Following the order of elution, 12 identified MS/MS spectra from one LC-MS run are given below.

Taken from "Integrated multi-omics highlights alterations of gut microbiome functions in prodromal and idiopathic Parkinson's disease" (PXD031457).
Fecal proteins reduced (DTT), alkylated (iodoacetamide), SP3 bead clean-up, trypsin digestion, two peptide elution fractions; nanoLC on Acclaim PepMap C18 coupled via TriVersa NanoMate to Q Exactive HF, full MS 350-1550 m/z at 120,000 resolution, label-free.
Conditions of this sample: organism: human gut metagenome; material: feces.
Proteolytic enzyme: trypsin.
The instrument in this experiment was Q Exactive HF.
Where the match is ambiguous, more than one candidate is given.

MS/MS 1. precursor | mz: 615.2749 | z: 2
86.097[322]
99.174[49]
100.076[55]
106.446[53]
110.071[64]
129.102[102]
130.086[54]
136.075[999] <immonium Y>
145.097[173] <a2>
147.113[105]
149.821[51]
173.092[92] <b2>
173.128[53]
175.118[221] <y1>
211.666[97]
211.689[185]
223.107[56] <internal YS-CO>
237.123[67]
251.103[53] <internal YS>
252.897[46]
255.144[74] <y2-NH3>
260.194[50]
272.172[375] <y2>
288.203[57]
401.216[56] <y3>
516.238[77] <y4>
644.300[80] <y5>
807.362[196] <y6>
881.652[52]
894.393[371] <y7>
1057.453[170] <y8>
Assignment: ATYSYQDEPR
Posterior probability: 99%
Molecular formula: C53H76N14O20 | Calculated mass: 1228.5360 Da

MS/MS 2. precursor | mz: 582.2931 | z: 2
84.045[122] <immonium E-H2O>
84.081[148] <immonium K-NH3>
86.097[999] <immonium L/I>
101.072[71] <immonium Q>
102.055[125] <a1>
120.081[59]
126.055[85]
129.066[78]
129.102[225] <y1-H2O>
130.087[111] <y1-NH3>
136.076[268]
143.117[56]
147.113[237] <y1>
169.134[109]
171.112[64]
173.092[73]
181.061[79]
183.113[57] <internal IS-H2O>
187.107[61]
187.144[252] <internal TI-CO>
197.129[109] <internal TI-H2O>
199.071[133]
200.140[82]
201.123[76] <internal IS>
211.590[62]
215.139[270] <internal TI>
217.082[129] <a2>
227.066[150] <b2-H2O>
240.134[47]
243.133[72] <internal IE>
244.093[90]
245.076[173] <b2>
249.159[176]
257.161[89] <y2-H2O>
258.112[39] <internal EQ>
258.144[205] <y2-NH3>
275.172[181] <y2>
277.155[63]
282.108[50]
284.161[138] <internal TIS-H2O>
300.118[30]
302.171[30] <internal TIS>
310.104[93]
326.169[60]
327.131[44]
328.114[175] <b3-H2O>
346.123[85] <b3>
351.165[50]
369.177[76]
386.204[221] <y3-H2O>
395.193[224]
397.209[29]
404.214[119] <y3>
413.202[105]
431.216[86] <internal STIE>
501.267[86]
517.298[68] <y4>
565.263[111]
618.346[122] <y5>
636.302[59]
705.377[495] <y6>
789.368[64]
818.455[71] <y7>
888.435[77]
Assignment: EDTISTIEQK
Posterior probability: 99%
Molecular formula: C48H82N12O21 | Calculated mass: 1162.5717 Da

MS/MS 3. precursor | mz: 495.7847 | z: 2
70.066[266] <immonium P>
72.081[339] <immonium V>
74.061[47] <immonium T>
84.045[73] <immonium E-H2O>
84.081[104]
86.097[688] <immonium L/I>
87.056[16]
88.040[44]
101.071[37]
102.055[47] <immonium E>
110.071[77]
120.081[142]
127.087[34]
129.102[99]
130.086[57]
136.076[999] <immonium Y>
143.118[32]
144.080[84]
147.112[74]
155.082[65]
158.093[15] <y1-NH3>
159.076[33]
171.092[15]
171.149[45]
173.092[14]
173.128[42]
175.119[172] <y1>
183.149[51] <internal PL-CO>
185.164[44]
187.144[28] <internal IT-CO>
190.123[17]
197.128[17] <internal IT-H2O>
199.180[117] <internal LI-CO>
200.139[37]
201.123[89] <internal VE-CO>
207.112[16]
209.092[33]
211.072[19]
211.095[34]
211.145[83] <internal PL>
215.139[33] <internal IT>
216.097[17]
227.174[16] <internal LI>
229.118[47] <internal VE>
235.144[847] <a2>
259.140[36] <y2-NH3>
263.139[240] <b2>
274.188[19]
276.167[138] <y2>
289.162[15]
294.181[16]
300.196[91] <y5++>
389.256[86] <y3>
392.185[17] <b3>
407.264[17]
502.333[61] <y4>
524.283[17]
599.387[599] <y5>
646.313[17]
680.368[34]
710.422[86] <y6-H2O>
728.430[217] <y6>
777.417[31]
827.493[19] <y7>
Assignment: YVEPLITR
Posterior probability: 99%
Molecular formula: C46H75N11O13 | Calculated mass: 989.5546 Da

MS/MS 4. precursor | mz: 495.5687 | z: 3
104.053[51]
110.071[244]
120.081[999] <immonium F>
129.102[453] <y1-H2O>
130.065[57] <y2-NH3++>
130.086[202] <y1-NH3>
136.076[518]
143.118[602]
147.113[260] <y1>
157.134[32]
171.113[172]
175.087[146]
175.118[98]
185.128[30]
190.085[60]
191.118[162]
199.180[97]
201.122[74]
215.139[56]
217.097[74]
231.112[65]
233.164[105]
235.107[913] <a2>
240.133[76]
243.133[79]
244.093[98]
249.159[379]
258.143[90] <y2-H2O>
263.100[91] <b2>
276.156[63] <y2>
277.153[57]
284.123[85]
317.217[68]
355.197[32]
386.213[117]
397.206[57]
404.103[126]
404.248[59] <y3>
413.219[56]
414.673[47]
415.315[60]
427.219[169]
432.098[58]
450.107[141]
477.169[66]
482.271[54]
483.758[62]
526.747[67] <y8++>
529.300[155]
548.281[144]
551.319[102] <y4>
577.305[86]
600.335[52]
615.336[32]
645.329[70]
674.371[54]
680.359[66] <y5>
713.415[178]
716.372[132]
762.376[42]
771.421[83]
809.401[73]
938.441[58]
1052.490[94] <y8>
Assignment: DFGIQEDEFKEK
Posterior probability: 99%
Molecular formula: C66H97N15O24 | Calculated mass: 1483.6831 Da

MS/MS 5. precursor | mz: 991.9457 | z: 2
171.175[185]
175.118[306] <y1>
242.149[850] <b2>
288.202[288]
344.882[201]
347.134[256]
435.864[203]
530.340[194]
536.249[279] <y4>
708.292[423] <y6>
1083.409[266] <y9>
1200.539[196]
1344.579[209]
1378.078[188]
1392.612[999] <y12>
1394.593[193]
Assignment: IQM(ox)TTPLVEMDGDEMTR
Posterior probability: 90%
Molecular formula: C80H135N21O31S3 | Calculated mass: 1981.8795 Da

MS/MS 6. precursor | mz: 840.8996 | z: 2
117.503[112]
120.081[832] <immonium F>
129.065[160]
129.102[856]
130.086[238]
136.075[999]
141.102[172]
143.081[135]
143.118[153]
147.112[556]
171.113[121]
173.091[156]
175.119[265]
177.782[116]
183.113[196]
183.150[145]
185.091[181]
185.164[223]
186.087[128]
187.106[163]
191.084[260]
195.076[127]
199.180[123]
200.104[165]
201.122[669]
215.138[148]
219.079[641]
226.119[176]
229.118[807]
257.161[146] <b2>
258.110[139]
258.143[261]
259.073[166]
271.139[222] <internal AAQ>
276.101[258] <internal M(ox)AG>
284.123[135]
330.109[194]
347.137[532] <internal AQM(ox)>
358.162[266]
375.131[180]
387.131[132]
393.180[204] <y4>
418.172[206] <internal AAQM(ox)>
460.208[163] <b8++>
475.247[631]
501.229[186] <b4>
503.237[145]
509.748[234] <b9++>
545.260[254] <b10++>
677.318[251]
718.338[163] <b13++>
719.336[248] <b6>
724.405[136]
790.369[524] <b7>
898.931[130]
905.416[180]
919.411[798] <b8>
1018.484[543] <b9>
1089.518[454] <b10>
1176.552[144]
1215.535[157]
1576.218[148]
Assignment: KQEDFAAEVAAQM(ox)AGV
Posterior probability: 99%
Molecular formula: C71H113N19O26S | Calculated mass: 1679.7825 Da

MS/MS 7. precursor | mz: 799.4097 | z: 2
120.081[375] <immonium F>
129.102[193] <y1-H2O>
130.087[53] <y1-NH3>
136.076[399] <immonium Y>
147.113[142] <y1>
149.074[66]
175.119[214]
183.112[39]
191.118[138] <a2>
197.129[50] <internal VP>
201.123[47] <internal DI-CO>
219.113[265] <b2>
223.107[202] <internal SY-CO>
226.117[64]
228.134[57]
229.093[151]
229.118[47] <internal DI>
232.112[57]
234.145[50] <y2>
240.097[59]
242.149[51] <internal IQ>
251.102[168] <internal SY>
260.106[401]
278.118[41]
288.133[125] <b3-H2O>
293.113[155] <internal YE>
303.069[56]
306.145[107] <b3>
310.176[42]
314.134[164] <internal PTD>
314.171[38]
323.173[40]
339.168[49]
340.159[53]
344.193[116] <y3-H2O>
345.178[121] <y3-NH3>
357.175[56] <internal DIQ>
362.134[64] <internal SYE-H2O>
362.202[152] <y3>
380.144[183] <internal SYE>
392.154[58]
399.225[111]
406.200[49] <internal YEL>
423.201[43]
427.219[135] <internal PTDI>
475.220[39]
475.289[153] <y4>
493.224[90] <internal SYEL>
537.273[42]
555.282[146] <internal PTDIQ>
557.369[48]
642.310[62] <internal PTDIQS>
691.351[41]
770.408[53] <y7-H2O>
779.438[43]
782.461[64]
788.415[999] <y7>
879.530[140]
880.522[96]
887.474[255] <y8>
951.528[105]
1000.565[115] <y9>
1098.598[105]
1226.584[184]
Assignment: FASYELVPTDIQSK
Posterior probability: 99%
Molecular formula: C73H112N16O24 | Calculated mass: 1596.8035 Da

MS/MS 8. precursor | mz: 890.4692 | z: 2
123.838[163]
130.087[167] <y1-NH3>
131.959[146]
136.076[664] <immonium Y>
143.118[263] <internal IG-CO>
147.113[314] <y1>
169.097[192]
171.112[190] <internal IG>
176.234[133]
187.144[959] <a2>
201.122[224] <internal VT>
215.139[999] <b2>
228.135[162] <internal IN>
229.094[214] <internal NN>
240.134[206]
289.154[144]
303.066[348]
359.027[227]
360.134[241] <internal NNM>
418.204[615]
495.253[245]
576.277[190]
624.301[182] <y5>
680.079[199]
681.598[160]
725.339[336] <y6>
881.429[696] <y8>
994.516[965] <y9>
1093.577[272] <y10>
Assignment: TLINNMVIGVTQGYEK
Posterior probability: 90%
Molecular formula: C78H130N20O25S | Calculated mass: 1778.9237 Da

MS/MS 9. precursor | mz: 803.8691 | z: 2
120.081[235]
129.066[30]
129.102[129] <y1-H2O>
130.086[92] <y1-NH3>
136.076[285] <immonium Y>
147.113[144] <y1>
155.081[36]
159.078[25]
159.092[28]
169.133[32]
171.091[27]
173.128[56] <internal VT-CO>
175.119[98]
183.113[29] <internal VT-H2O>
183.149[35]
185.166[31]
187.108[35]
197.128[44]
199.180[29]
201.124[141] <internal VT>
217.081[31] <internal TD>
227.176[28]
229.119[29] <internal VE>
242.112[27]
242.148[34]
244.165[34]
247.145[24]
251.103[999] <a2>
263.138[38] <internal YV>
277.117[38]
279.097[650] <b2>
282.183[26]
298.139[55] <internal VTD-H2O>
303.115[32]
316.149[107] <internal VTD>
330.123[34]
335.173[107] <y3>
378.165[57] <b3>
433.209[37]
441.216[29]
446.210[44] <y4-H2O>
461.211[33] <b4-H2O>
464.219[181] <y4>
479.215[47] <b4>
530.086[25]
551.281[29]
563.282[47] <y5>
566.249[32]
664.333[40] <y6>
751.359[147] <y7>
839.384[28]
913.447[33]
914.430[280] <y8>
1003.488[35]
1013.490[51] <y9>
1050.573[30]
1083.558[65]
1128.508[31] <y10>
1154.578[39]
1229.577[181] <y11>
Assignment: DYVTDVYSTVEGMK
Posterior probability: 99%
Molecular formula: C70H107N15O26S | Calculated mass: 1605.7232 Da

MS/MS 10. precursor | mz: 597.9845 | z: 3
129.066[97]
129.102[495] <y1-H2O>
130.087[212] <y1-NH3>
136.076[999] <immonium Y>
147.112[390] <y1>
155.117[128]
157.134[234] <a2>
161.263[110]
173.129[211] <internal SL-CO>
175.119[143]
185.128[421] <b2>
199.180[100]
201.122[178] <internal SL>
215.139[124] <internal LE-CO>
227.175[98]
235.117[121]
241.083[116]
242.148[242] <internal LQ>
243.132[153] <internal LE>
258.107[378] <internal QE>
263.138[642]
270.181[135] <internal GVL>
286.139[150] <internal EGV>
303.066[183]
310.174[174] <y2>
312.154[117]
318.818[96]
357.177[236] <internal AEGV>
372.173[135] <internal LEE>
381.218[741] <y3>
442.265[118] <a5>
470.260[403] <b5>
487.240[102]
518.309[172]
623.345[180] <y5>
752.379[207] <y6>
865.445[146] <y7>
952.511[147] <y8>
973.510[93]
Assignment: IAEGVLQESLEEIAYK
Posterior probability: 99%
Molecular formula: C80H130N18O28 | Calculated mass: 1790.9302 Da

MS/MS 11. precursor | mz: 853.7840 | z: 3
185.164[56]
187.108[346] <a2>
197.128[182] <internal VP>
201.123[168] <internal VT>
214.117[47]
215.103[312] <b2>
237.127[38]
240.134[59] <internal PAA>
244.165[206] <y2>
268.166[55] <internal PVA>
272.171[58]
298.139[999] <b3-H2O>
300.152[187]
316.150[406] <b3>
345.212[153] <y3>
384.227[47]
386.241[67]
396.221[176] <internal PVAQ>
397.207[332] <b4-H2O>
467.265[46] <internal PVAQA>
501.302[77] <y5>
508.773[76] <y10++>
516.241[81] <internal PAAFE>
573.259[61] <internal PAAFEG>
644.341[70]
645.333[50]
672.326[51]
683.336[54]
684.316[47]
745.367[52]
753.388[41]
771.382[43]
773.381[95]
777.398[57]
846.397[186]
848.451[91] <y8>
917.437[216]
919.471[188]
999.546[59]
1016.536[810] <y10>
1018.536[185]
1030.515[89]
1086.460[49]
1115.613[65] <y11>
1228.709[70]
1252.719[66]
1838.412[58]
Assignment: DVTVPVAQASEYALVPAAFEGVTPK
Posterior probability: 90%
Molecular formula: C117H183N27O37 | Calculated mass: 2558.3268 Da

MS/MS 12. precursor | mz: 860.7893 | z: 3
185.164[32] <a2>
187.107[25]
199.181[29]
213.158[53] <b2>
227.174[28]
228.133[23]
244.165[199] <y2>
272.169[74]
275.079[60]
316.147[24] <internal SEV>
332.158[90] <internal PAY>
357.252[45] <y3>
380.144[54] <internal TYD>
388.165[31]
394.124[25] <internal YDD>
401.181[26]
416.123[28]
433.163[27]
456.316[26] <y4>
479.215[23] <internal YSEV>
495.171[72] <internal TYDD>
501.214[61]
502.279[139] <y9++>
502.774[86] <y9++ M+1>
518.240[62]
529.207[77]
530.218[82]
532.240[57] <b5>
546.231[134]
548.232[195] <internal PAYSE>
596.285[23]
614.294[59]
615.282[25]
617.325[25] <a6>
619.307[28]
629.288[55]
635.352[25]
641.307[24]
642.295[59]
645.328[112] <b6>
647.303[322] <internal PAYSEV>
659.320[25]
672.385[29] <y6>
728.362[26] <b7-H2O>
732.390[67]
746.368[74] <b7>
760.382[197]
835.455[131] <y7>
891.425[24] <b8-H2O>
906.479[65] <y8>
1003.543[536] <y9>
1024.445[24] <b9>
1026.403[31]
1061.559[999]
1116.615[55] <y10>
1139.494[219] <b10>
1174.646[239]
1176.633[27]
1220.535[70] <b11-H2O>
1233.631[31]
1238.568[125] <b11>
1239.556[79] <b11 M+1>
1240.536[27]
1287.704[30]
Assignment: IVM(ox)DGLTYDDVLLIPAYSEVLPK
Posterior probability: 99%
Molecular formula: C119H190N24O37S | Calculated mass: 2579.3444 Da